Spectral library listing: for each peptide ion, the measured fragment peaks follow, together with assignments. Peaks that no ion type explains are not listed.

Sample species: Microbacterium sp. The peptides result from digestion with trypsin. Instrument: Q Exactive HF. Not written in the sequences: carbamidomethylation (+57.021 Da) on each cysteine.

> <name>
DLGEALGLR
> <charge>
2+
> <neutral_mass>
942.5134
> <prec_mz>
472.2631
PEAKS
moz: 86.097 intensity: 0.36 label: Imm-L/I
moz: 102.055 intensity: 0.02 label: Imm-E
moz: 175.119 intensity: 0.13 label: y1
moz: 187.071 intensity: 0.07 label: internal GE
moz: 201.123 intensity: 1.00 label: a2
moz: 229.117 intensity: 0.18 label: b2
moz: 286.140 intensity: 0.03 label: b3
moz: 345.224 intensity: 0.10 label: y3
moz: 458.306 intensity: 0.04 label: y4
moz: 529.346 intensity: 0.21 label: y5
moz: 658.384 intensity: 0.03 label: y6
moz: 715.410 intensity: 0.46 label: y7
//
Reliability: 90%
Next best: DIGEALGLR - 10%

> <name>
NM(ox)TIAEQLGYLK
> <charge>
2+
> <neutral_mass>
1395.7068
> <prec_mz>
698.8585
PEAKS
moz: 104.053 intensity: 0.06 label: Imm-M
moz: 129.102 intensity: 0.23 label: y1-H2O
moz: 130.086 intensity: 0.14 label: y1-NH3
moz: 136.076 intensity: 0.68 label: Imm-Y
moz: 143.118 intensity: 0.25 label: internal LG-CO
moz: 147.113 intensity: 0.23 label: y1
moz: 171.113 intensity: 0.62 label: internal LG
moz: 198.088 intensity: 0.13 label: b2-CH4SO
moz: 245.060 intensity: 0.25 label: b2-NH3
moz: 260.197 intensity: 0.23 label: y2
moz: 262.086 intensity: 0.81 label: b2
moz: 345.124 intensity: 0.35 label: b3-H2O
moz: 363.136 intensity: 0.11 label: b3
moz: 480.282 intensity: 0.29 label: y4
moz: 593.368 intensity: 0.09 label: y5
moz: 721.426 intensity: 0.24 label: y6
moz: 850.465 intensity: 0.26 label: y7
moz: 921.506 intensity: 1.00 label: y8
moz: 1034.589 intensity: 0.45 label: y9
moz: 1135.637 intensity: 0.53 label: y10
//
Reliability: 99%

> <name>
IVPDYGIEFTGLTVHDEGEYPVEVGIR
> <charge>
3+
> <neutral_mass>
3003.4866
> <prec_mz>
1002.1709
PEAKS
moz: 213.087 intensity: 1.00 label: internal PD
moz: 213.160 intensity: 0.29 label: b2
moz: 253.093 intensity: 0.06 label: internal HD
moz: 272.160 intensity: 0.03 label: internal TGL
moz: 334.177 intensity: 0.05 label: internal YGI
moz: 336.119 intensity: 0.06 label: internal DYG
moz: 345.224 intensity: 0.18 label: y3
moz: 376.150 intensity: 0.36 label: internal PDY
moz: 433.172 intensity: 0.45 label: internal PDYG
moz: 444.294 intensity: 0.19 label: y4
moz: 463.219 intensity: 0.06 label: internal YGIE
moz: 546.255 intensity: 0.26 label: internal PDYGI
moz: 573.334 intensity: 0.11 label: y5
moz: 675.299 intensity: 0.18 label: internal PDYGIE
moz: 750.354 intensity: 0.03 label: y13²⁺
moz: 769.458 intensity: 0.50 label: y7
moz: 932.521 intensity: 0.27 label: y8
moz: 985.994 intensity: 0.02 label: y18²⁺
moz: 986.491 intensity: 0.05 label: y18²⁺+i
moz: 1059.528 intensity: 0.03 label: y19²⁺
moz: 1061.565 intensity: 0.06 label: y9
moz: 1118.587 intensity: 0.26 label: y10
moz: 1124.052 intensity: 0.06 label: y20²⁺
moz: 1124.547 intensity: 0.14 label: y20²⁺+i
moz: 1229.612 intensity: 0.02 label: y11-H2O
moz: 1247.623 intensity: 0.25 label: y11
moz: 1362.653 intensity: 0.36 label: y12
moz: 1396.672 intensity: 0.03 label: y25²⁺
moz: 1499.713 intensity: 0.38 label: y13
moz: 1598.777 intensity: 0.11 label: y14
moz: 1699.832 intensity: 0.12 label: y15
moz: 1869.930 intensity: 0.05 label: y17
moz: 1970.995 intensity: 0.02 label: y18
//
Reliability: 99%

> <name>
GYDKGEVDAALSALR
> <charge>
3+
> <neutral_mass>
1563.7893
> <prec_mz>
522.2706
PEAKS
moz: 112.087 intensity: 0.02 label: Imm-R-NH3
moz: 115.087 intensity: 0.06 label: internal AA-CO
moz: 131.082 intensity: 0.09 label: internal SA-CO
moz: 136.076 intensity: 0.31 label: Imm-Y
moz: 143.081 intensity: 0.02 label: internal AA
moz: 157.133 intensity: 0.15 label: internal AL-CO
moz: 158.092 intensity: 0.08 label: y1-NH3
moz: 159.077 intensity: 0.18 label: internal SA
moz: 173.127 intensity: 0.02 label: internal LS-CO
moz: 175.119 intensity: 0.41 label: y1
moz: 185.129 intensity: 0.06 label: internal AL
moz: 187.071 intensity: 0.11 label: internal GE
moz: 187.107 intensity: 0.02 label: internal VD-CO
moz: 193.097 intensity: 0.34 label: a2
moz: 201.123 intensity: 0.05 label: internal LS
moz: 215.103 intensity: 0.02 label: internal VD
moz: 221.091 intensity: 0.08 label: b2
moz: 244.128 intensity: 0.07 label: internal DK
moz: 254.149 intensity: 0.02 label: internal ALS-H2O
moz: 258.108 intensity: 0.02 label: internal DAA
moz: 271.177 intensity: 0.09 label: y2-NH3
moz: 272.159 intensity: 0.06 label: internal ALS
moz: 286.141 intensity: 0.02 label: internal GEV
moz: 288.203 intensity: 0.10 label: y2
moz: 342.214 intensity: 0.02 label: y3-NH3
moz: 359.240 intensity: 0.20 label: y3
moz: 429.247 intensity: 0.02 label: y4-NH3
moz: 446.272 intensity: 1.00 label: y4
moz: 541.344 intensity: 0.02 label: y5-H2O
moz: 559.356 intensity: 0.52 label: y5
moz: 630.392 intensity: 0.22 label: y6
moz: 650.278 intensity: 0.11 label: b6
moz: 701.434 intensity: 0.07 label: y7
moz: 749.347 intensity: 0.06 label: b7
moz: 816.458 intensity: 0.04 label: y8
moz: 846.358 intensity: 0.02 label: b8-H2O
moz: 864.372 intensity: 0.22 label: b8
moz: 917.396 intensity: 0.02 label: b9-H2O
moz: 935.406 intensity: 0.11 label: b9
moz: 1006.453 intensity: 0.11 label: b10
//
Reliability: 99%